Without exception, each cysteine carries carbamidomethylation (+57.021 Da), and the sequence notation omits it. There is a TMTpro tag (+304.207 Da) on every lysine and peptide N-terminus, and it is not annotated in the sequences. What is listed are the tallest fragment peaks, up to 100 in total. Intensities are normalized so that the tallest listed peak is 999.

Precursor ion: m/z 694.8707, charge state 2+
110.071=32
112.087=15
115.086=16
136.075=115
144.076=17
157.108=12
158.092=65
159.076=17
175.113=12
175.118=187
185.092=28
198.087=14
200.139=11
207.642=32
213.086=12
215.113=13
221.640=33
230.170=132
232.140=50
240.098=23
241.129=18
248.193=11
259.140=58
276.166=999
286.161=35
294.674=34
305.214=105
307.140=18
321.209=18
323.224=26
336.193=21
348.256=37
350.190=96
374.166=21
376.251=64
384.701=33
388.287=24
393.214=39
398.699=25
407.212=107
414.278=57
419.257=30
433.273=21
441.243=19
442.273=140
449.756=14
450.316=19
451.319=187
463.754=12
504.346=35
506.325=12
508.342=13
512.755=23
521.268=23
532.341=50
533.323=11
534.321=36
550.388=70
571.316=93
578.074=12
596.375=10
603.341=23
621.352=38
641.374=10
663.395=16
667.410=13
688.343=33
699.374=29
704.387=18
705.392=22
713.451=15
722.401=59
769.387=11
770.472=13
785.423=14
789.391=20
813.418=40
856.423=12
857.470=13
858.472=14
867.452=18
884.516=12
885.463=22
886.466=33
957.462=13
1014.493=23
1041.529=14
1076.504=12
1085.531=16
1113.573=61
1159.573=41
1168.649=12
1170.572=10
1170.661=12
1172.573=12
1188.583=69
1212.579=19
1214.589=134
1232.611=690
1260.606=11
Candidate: AGTSTYIDTR
Confidence: almost certain
Lower-ranked matches: none in contention
Modifications: only the fixed ones
Theoretical neutral mass: 1387.7268 Da
Mass error: +0.0 ppm
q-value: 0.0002
Residues the ladder does not order: I7-D8
Assigned peaks:
y(1) 175.118
y(2) 276.166
y(6)(2+) 384.701
b(1) 376.251
b(2) 433.273
b(3) 534.321
b(4) 621.352
b(5) 722.401
b(6) 885.463
b(8) 1113.573
y(1)-H2O 157.108
y(1)-NH3 158.092
y(2)-NH3 259.140
y(3)-NH3 374.166
b(4)-H2O 603.341
b(5)-H2O 704.387
b(6)-H2O 867.452
a(1) 348.256
a(3) 506.325
a(6) 857.470
imm. R-NH3 112.087
imm. Y 136.075
cleaved tag 305.214
a(6)+i 858.472
Likely interfering peptide: HEQNIDCGGGYVK [z=3] - y(1) 451.319, y(2) 550.388, b(2) 571.316, b(3) 699.374, y(3) 713.451, y(4) 770.472, b(4) 813.418, y(6) 884.516, b(6) 1041.529, y(8) 1159.573

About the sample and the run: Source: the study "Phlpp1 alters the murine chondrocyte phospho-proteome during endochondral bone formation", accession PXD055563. Origin (species): Mus musculus. The proteins had been digested by trypsin. For these measurements the instrument was Orbitrap Fusion Lumos.